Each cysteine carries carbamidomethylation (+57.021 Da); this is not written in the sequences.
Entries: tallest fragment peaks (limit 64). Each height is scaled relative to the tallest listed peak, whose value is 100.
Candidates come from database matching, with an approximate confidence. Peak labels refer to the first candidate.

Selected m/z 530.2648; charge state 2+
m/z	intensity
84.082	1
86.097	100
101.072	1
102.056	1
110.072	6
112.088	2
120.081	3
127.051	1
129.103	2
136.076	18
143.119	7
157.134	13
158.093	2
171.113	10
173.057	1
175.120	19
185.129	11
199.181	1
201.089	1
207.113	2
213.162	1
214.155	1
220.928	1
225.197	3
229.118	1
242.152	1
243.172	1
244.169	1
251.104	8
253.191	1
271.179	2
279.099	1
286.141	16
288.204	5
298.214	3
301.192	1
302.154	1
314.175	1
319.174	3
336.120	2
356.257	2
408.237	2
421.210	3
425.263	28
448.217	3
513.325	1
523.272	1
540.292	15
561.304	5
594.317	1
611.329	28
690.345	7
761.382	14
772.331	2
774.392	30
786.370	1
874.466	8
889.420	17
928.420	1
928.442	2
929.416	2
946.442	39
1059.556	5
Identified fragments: 86.097 = L/I immonium | 110.072 = H immonium | 112.088 = R-NH3 immonium | 136.076 = Y immonium | 143.119 = a_2 | 158.093 = y_1-NH3 | 171.113 = b_2 | 173.057 = int. GD | 175.120 = y_1 | 251.104 = int. DY-CO | 271.179 = y_2-NH3 | 279.099 = int. DY | 286.141 = b_3 | 288.204 = y_2 | 336.120 = int. GDY | 408.237 = y_3-NH3 | 425.263 = y_3 | 540.292 = y_4 | 611.329 = y_5 | 772.331 = b_7 | 774.392 = y_6 | 889.420 = y_7 | 929.416 = y_8-NH3 | 946.442 = y_8
Proposed peptides:
1) LGDYADHLR (confidence 0.99)
Calculated monoisotopic mass: 1058.5145 Da
Precursor error: +0.5 ppm
Intensity explained: 76%
Protein match: Phosphomannomutase/phosphoglucomutase (algC, A0ABY3Z534)

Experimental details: Species sampled: Streptomyces rimosus subsp. rimosus. The sample: material: cells. The proteins were cleaved with trypsin. Acquisition was done on Q Exactive HF. These are deconvoluted peaks, so an ion of higher charge, the precursor included, can appear at its 1+ m/z.